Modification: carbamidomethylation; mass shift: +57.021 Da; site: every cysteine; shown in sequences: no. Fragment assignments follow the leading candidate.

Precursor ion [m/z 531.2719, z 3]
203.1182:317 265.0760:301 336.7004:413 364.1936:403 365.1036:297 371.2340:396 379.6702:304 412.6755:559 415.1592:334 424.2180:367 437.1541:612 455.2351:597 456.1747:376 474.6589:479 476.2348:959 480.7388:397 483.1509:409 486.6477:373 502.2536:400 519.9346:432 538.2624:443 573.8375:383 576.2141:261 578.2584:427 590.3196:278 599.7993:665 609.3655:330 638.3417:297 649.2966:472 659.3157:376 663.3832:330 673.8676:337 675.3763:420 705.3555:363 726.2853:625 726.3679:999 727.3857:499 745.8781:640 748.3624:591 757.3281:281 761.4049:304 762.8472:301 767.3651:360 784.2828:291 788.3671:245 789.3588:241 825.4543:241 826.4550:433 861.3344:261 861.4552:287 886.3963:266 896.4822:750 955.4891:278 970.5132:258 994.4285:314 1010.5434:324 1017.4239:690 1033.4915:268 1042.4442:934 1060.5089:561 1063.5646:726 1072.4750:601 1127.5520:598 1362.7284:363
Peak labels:
  476.2348 y(4)
  502.2536 b(9)^2+
  638.3417 y(11)^2+
  726.3679 y(6)
  745.8781 y(13)^2+
  767.3651 b(7)
  825.4543 y(7)
  896.4822 y(8)
  1362.7284 y(12)
Shortlist: {"TQSEHLAVHLEAEK": "confident"}
Modified residues: none
Formula: C68H110N20O24
Theoretical neutral mass: 1590.8002 Da
Mass error: -4.0 ppm
Matched intensity: 18%
Backbone bonds with an ion: 8 of 13
Source protein: Golgin subfamily A member 4 (Golga4, Q91VW5)
Residues: 605-618
Observed mass: 1590.794 Da
Residues the ladder does not order: E4-L6, E11-K14

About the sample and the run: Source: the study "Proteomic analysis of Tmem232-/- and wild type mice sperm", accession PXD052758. This one is from Mus musculus. Sample details: material: sperm from caudal epididymis; time: 8 weeks old; multiplexed genotypes: Tmem232 knockout and wild type. The proteins underwent trypsin digestion. Instrument for these spectra: timsTOF Pro. Charge deconvolution was applied to those fragments whose charge was readable.